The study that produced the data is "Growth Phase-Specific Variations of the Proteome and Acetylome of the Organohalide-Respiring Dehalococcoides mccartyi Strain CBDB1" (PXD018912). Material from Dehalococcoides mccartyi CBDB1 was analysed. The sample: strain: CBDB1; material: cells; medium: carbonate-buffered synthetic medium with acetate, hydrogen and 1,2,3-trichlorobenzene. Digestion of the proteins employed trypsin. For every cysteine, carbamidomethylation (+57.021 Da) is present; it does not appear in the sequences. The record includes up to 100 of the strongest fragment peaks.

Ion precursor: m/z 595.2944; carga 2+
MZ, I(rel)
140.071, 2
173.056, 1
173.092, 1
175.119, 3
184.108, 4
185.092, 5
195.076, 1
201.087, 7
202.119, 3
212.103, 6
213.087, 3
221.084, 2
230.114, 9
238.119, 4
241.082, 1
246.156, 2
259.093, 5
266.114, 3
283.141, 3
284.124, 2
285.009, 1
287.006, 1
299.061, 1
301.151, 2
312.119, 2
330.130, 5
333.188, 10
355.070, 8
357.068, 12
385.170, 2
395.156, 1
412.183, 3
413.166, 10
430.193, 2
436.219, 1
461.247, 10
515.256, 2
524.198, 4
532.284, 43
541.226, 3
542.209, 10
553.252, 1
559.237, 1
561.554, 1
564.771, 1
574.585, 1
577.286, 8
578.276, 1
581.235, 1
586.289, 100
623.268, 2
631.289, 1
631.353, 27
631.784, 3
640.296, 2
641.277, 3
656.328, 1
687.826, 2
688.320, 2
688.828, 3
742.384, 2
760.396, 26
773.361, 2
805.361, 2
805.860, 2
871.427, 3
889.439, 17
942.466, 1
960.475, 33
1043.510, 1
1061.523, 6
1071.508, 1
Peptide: QTAEEVAQSAR
Confidence: 99%
Modifications: none | Elemental formula: C47H80N16O20 | Calculated monoisotopic mass: 1188.5735 Da | Precursor error: +0.6 ppm | Bond coverage: 10 of 10 | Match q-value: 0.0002 | Source protein: Methyl-accepting transducer domain-containing protein (cbdbA728, A0A916P4J0) | Organism: Dehalococcoides mccartyi
Fragment matches:
m/z 173.092: int(TA)
m/z 175.119: y1
m/z 201.087: int(AE)
m/z 202.119: a2
m/z 212.103: b2-H2O
m/z 213.087: b2-NH3
m/z 230.114: b2
m/z 241.082: int(EE-H2O)
m/z 246.156: y2
m/z 259.093: int(EE)
m/z 283.141: b3-H2O
m/z 284.124: b3-NH3
m/z 301.151: b3
m/z 312.119: int(AEE-H2O)
m/z 330.130: int(AEE)
m/z 333.188: y3
m/z 412.183: b4-H2O
m/z 413.166: b4-NH3
m/z 430.193: b4
m/z 436.219: y8-H2O++
m/z 461.247: y4
m/z 515.256: y5-NH3
m/z 532.284: y5
m/z 541.226: b5-H2O
m/z 542.209: b5-NH3
m/z 559.237: b5
m/z 586.289: p-H2O++
m/z 631.353: y6
m/z 640.296: b6-H2O
m/z 641.277: b6-NH3
m/z 742.384: y7-H2O
m/z 760.396: y7
m/z 871.427: y8-H2O
m/z 889.439: y8
m/z 942.466: y9-H2O
m/z 960.475: y9
m/z 1043.510: y10-H2O
m/z 1061.523: y10